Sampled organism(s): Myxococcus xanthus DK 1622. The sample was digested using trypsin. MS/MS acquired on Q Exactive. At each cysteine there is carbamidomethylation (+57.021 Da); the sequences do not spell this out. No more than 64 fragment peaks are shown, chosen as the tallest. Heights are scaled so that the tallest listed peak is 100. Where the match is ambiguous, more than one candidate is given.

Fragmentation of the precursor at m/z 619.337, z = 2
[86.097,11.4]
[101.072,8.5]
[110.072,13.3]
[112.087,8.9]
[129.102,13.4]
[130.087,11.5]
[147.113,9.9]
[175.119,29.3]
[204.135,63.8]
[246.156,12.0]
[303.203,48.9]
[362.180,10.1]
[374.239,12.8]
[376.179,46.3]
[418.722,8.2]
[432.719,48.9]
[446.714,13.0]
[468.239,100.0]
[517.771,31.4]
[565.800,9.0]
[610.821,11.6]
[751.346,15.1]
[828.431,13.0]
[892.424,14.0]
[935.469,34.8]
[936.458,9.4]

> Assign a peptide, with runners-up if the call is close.
RQAEEHLAVGK (confidence 0.99)

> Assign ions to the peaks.
147.113 is y1, 204.135 is y2, 303.203 is y3, 374.239 is y4, 751.346 is b6, 376.179 is b6 2+, 432.719 is b7 2+, 935.469 is b8, 468.239 is b8 2+, 517.771 is b9 2+, 129.102 is y1-H2O, 130.087 is y1-NH3, 610.821 is precursor-NH3 2+, 86.097 is L/I immonium, 101.072 is Q immonium, 110.072 is H immonium, 112.087 is R-NH3 immonium